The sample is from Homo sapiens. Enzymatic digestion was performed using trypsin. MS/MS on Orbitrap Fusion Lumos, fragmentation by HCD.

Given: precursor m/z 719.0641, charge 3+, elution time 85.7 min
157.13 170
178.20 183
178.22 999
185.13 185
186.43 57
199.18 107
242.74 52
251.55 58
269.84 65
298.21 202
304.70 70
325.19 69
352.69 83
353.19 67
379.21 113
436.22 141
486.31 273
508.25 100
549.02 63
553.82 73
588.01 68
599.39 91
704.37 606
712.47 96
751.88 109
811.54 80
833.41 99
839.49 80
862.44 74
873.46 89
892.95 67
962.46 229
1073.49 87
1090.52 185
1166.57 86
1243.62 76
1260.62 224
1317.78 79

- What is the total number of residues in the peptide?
  A total of 18 residues.

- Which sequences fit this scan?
  ALLLELK[GG]GLQEEPVEGFR, 99%

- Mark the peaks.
  379.21 [y3], 508.25 [y4], 704.37 [y6], 352.69 [y6(2+)], 833.41 [y7], 962.46 [y8], 1090.52 [y9], 1260.62 [y11], 751.88 [y12(2+)], 185.13 [b2], 298.21 [b3], 1073.49 [y9-NH3], 1243.62 [y11-NH3], 157.13 [a2]